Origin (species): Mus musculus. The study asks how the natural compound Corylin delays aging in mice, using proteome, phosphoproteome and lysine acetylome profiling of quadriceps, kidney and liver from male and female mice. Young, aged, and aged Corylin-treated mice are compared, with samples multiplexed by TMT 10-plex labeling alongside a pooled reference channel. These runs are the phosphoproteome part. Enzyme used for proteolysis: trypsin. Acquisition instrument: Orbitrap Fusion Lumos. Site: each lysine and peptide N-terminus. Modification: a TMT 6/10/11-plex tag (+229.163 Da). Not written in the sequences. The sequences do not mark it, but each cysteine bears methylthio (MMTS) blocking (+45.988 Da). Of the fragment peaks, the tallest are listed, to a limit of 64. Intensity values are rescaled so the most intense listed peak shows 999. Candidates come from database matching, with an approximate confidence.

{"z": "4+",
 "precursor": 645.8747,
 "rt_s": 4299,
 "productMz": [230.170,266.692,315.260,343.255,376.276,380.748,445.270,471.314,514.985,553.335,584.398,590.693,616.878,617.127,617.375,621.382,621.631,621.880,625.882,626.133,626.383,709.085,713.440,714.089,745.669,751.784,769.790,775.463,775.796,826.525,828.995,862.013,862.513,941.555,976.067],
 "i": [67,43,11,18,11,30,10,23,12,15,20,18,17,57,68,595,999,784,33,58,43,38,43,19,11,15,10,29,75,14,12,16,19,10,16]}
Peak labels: y1 +K 376.276; y2 2+ +R 266.692; y4 2+ +ID 380.748; y5 2+ +E 445.270; b1 +I 343.255; b2 +Q 471.314; b3 +L 584.398; b4 +E 713.440; b5 +L 826.525; y10-H3PO4 2+ 828.995; b11-H3PO4 2+ 862.013; b13-H3PO4 2+ 976.067; a1 315.260; precursor-H3PO4 4+ 621.382; whole tag 230.170; precursor-H3PO4 4+ 13C 621.631; precursor-H3PO4 4+ 13C2 621.880; b11-H3PO4 2+ 13C 862.513
Shortlist: {"IQLELNQVKS[+79.9663]EIDRK": "firm, 99%"}
Molecular formula: C102[13C]12H198N26[15N]3O35P
Calculated monoisotopic mass: 2579.4656 Da
Mass error: +1.6 ppm
Explained intensity: 84%
Bonds covered: 9 of 14
Observed mass: 2579.470 Da